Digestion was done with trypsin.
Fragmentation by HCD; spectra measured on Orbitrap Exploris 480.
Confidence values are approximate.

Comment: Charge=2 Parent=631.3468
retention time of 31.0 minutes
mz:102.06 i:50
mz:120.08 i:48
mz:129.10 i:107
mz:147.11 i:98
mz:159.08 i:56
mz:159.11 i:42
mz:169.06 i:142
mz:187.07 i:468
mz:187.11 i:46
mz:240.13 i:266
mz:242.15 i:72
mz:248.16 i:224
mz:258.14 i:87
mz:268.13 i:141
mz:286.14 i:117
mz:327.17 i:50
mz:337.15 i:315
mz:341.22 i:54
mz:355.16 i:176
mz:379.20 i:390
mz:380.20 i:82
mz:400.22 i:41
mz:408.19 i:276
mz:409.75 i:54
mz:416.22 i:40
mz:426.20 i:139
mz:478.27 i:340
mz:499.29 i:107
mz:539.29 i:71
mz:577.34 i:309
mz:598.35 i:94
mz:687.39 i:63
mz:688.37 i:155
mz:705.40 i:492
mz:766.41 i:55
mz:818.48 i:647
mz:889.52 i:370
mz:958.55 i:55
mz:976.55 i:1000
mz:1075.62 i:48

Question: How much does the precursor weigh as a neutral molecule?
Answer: By the relation M = (m/z − 1.00728) × 2, M is 1260.679 Da.

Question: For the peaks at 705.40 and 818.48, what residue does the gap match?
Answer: The interval measures 113.08 and matches leucine or isoleucine (L/I), residue mass 113.08.

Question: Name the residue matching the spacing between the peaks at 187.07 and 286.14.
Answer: That is a gap of 99.07, so it matches valine (V) (residue mass 99.07).

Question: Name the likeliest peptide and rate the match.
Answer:
  EGVSALQVVMTK, very high

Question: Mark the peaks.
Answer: 976.55 [y9] | 818.48 [y7] | 705.40 [y6] | 187.07 [b2] | 379.20 [y3] | 889.52 [y8] | 478.27 [y4] | 577.34 [y5] | 248.16 [y2] | 355.16 [b4-H2O] | 688.37 [y6-NH3] | 169.06 [b2-H2O] | 268.13 [b3-H2O] | 426.20 [b5-H2O] | 286.14 [b3] | 129.10 [y1-H2O] | 147.11 [y1] | 258.14 [a3] | 242.15 [internal LQ] | 539.29 [b6-H2O] | 687.39 [y6-H2O] | 159.08 [a2] | 958.55 [y9-H2O] | 766.41 [b8-H2O] | 409.75 [y7²⁺] | 341.22 [internal LQV] | 102.06 [a1] | 1075.62 [y10] | 187.11 [internal VS] | 159.11 [internal VS-CO] | 400.22 [internal SALQ]

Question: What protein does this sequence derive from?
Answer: DNA gyrase subunit B (gyrB, F0RGC0, Cellulophaga lytica), residues 90 to 101.

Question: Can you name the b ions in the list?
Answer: b2 and b3.